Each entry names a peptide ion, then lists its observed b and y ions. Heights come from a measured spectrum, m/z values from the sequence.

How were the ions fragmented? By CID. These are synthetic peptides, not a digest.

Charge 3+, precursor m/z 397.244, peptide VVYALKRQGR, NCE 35
199.144 6 b2
379.243 1 y6²⁺
414.762 4 y7²⁺
415.766 2 b7²⁺
496.293 100 y8²⁺
546.329 8 b5

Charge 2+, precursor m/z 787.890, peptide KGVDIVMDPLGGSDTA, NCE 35
285.192 2 b3
306.130 1 y3
393.162 2 y4
400.219 4 b4
450.183 2 y5
507.205 10 y6
513.303 14 b5
563.302 1 b11²⁺
591.813 1 b12²⁺
612.372 16 b6
620.289 2 y7
635.329 3 b13²⁺
692.842 17 b14²⁺
717.341 28 y8
743.412 100 b7
832.368 18 y9
858.439 31 b8
955.492 3 b9
963.409 15 y10
1062.477 14 y11
1068.576 21 b10
1125.597 8 b11
1175.561 2 y12
1182.619 5 b12
1269.651 5 b13
1290.588 1 y13
1384.678 5 b14

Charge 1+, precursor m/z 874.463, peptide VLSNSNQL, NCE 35
260.160 2 y2
374.203 9 y3
414.235 6 b4
461.235 10 y4
501.267 12 b5
575.278 22 y5
615.310 35 b6
662.310 87 y6
743.368 100 b7
775.394 5 y7

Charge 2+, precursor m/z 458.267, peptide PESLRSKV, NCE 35
246.181 24 y2
333.213 40 y3
335.680 11 b6²⁺
399.727 100 b7²⁺
409.740 4 y7²⁺
427.219 6 b4
583.320 51 b5
670.352 20 b6
798.447 41 b7

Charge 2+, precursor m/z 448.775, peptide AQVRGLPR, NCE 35
175.119 27 y1
200.103 44 b2
228.140 1 b4²⁺
272.172 42 y2
299.171 11 b3
299.693 16 y5²⁺
313.193 5 b6²⁺
349.227 25 y6²⁺
361.719 4 b7²⁺
385.256 11 y3
413.256 11 y7²⁺
442.277 78 y4
455.272 12 b4
512.294 8 b5
598.378 12 y5
625.378 100 b6
697.447 4 y6
722.431 28 b7

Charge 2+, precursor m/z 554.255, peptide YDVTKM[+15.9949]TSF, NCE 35
166.086 21 y1
253.118 23 y2
279.098 71 b2
354.166 6 y3
378.166 34 b3
415.210 30 y7²⁺
428.199 6 b7²⁺
471.715 53 b8²⁺
472.723 14 y8²⁺
479.214 21 b4
501.201 9 y4
607.309 7 b5
629.296 44 y5
730.344 100 y6
754.344 11 b6
829.412 91 y7
855.392 36 b7
942.424 67 b8
944.439 11 y8

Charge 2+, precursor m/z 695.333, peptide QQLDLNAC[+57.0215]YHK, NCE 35
257.124 9 b2
284.172 8 y2
370.208 5 b3
447.235 9 y3
453.219 16 y7²⁺
485.235 5 b4
510.732 12 y8²⁺
567.274 16 y9²⁺
598.320 7 b5
607.266 25 y4
622.280 36 b10²⁺
631.303 13 y10²⁺
678.303 100 y5
712.362 3 b6
783.400 4 b7
792.346 53 y6
905.430 57 y7
1020.457 37 y8
1106.494 3 b9
1133.541 36 y9
1243.552 5 b10

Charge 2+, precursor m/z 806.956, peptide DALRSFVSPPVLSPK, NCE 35
244.166 9 y2
331.198 10 y3
369.231 2 y7²⁺
444.282 6 y4
456.257 5 b4
487.259 4 b9²⁺
535.816 5 y10²⁺
543.289 3 b5
579.332 3 y11²⁺
585.319 5 b11²⁺
640.403 4 y6
641.861 3 b12²⁺
657.382 3 y12²⁺
685.377 5 b13²⁺
690.357 5 b6
713.924 8 y13²⁺
733.904 8 b14²⁺
737.456 23 y7
749.443 71 y14²⁺
789.425 100 b7
824.488 12 y8
876.457 30 b8
923.556 3 y9
1070.625 3 y10
1157.656 7 y11
1169.631 21 b11
1282.715 23 b12
1369.747 40 b13
1466.800 5 b14

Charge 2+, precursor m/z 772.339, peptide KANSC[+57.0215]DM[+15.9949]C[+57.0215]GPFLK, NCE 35
260.197 7 y2
314.182 7 b3
338.640 4 b6²⁺
401.214 7 b4
407.265 7 y3
412.157 4 b7²⁺
434.706 4 y7²⁺
504.318 15 y4
520.683 7 b9²⁺
561.340 22 y5
569.210 7 b10²⁺
572.235 7 y9²⁺
615.751 15 y10²⁺
642.744 4 b11²⁺
676.272 78 b6
699.286 22 b12²⁺
708.291 100 y12²⁺
721.370 22 y6
823.307 7 b7
868.406 70 y7
983.432 26 y8
1040.359 19 b9
1137.412 4 b10
1143.463 15 y9
1230.495 15 y10
1284.481 15 b11
1344.538 11 y11
1397.565 22 b12
1415.575 33 y12

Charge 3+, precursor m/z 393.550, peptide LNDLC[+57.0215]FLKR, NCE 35
228.134 10 b2
282.187 2 y4²⁺
343.161 2 b3
362.202 16 y5²⁺
418.744 16 y6²⁺
476.258 100 y7²⁺
533.279 49 y8²⁺
616.276 2 b5

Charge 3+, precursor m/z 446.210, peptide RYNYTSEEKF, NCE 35
166.086 18 y1
217.611 2 b3²⁺
276.637 2 y4²⁺
294.181 4 y2
320.172 25 b2
349.666 75 b5²⁺
370.677 12 y6²⁺
393.182 41 b6²⁺
423.224 35 y3
434.215 100 b3
457.704 8 b7²⁺
522.225 6 b8²⁺
552.266 49 y4
586.273 61 b9²⁺
597.278 2 b4
639.298 63 y5
698.326 14 b5
785.358 2 b6